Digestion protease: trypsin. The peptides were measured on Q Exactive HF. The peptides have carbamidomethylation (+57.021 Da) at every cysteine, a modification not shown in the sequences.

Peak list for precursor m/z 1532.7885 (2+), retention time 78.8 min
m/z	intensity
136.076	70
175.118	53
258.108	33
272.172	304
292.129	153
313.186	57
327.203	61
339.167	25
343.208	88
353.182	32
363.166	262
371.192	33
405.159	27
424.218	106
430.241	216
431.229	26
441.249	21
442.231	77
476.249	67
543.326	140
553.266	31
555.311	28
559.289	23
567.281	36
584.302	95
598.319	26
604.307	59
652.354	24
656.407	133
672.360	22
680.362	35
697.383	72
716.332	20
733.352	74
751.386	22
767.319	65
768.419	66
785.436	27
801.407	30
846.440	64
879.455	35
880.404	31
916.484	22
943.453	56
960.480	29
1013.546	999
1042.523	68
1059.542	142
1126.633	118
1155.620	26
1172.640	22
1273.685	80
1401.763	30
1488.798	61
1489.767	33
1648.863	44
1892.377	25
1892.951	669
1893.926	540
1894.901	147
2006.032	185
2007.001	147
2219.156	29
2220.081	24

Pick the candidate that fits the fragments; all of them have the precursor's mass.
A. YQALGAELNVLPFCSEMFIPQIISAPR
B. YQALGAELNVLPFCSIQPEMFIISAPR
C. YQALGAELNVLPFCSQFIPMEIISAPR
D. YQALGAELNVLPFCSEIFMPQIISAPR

C fits best. Matching the b and y ions to the spectrum gives 20 for A, 20 for B, 25 for C and 20 for D.

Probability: 99%
Peaks accounted for: 136.076 is imm(Y), 175.118 is y1, 258.108 is int(GAE), 272.172 is y2, 292.129 is b2, 313.186 is int(QAL), 327.203 is int(LNV), 343.208 is y3, 363.166 is b3, 371.192 is int(LGAE), 405.159 is int(PFC), 430.241 is y4, 476.249 is b4, 543.326 is y5, 604.307 is b6, 656.407 is y6, 716.332 is b7-NH3, 733.352 is b7, 767.319 is int(PFCSQF), 768.419 is y7-NH3, 785.436 is y7, 846.440 is b8, 916.484 is y8, 943.453 is b9-NH3, 960.480 is b9, 1013.546 is y9, 1042.523 is b10-NH3, 1059.542 is b10, 1126.633 is y10, 1155.620 is b11-NH3, 1172.640 is b11, 1273.685 is y11, 1401.763 is y12, 1488.798 is y13, 1892.951 is y16, 2006.032 is y17, 2219.156 is y19